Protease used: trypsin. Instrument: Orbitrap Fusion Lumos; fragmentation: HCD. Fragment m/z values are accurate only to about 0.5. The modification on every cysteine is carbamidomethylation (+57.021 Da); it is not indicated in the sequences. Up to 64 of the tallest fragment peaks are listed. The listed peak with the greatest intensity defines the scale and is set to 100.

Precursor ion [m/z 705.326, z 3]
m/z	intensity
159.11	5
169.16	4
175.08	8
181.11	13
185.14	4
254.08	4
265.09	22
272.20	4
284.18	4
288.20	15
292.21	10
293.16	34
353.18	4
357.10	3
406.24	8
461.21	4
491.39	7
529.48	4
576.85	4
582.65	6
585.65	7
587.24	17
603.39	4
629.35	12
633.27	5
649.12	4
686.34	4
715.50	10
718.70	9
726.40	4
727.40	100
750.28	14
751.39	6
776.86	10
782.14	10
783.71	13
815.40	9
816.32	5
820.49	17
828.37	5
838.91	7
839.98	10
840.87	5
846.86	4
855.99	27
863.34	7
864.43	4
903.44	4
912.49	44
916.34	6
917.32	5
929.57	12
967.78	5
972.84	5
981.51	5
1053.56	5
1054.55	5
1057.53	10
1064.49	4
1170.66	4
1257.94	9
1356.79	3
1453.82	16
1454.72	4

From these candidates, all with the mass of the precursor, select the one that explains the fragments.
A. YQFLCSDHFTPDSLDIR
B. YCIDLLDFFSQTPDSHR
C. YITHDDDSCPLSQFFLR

Choose A, YQFLCSDHFTPDSLDIR.

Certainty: 0.98
Peak labels:
mz,ion
175.08,y1
288.20,y2
292.21,b2
603.39,y5
782.14,y13++
815.40,y7
816.32,y7 isotope
916.34,y8